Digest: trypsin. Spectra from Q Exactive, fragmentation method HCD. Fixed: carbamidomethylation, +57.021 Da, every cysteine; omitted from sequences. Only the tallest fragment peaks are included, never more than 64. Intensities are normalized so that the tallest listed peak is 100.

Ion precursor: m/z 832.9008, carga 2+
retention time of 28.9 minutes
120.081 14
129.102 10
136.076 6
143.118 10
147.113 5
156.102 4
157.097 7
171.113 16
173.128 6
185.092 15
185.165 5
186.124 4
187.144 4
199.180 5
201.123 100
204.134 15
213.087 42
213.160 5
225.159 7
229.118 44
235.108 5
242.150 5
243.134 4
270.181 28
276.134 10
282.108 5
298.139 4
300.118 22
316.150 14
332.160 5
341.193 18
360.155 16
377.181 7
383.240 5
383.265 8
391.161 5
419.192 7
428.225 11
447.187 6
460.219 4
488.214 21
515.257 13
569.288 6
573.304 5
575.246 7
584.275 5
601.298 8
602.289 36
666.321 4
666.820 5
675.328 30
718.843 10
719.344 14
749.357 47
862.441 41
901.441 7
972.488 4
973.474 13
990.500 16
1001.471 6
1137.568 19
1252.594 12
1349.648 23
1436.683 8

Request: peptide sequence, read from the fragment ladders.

The neutral mass is 1663.787 Da for the 2+ precursor at m/z 832.9008.

The y-ion series, read from the C-terminus, with a start of 19.018 (water plus a proton):
y1 147.113: +128.095 = K
y2 204.134: +57.021 = G
y3 341.193: +137.059 = H
y4 428.225: +87.032 = S
y5 515.257: +87.032 = S
y6 602.289: +87.032 = S
y7 749.357: +147.068 = F
y8 862.441: +113.084 = L/I
y9 990.500: +128.059 = Q
y10 1137.568: +147.068 = F
y11 1252.594: +115.026 = D
y12 1349.648: +97.054 = P
y13 1436.683: +87.035 = S
The gap from the last y ion to the whole peptide (MH+) is 228.11, which corresponds to tentatively D + L/I, or E + V, or M + P, order unknown

b ladder as read from the N-terminus, with a proton (1.007) as the base:
b2 229.118: +228.111 = tentatively D + L/I, or E + V, or M + P, order unknown
b3 316.150: +87.032 = S

From these steps alone: (228.111 Da)SPDFQLFSSSHGK. I and L are not distinguished.

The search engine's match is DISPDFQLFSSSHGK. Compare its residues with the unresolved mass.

Gap 228.111 -> DI (228.111)
Whole peptide: calculated 1663.784 Da, measured 1663.787.

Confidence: 0.99
Peak identities: immonium F 120.081 | y1-18 129.102 | y1 147.113 | int. SP-28 157.097 | int. SP 185.092 | y2-18 186.124 | a2 201.123 | y2 204.134 | int. PD 213.087 | b2 229.118 | int. FS 235.108 | int. QL 242.150 | int. FQ 276.134 | int. SPD-18 282.108 | b3-18 298.139 | int. SPD 300.118 | b3 316.150 | y3 341.193 | int. PDF 360.155 | int. DFQ 391.161 | y4 428.225 | int. SPDF 447.187 | int. PDFQ 488.214 | y5 515.257 | y10(2+) 569.288 | y6-18 584.275 | int. PDFQL 601.298 | y6 602.289 | y12-18(2+) 666.321 | y12-17(2+) 666.820 | y12(2+) 675.328 | y13(2+) 718.843 | y13(2+)+i 719.344 | y7 749.357 | y8 862.441 | y9-18 972.488 | y9-17 973.474 | y9 990.500 | y10 1137.568 | y11 1252.594 | y12 1349.648 | y13 1436.683
Probable second peptide in the scan: GLVLIAFSQHLQQCPYEEHVK (3+, m/z 832.76): b2 171.113 | b3 270.181 | y3 383.240 | b4 383.265 | y7 901.441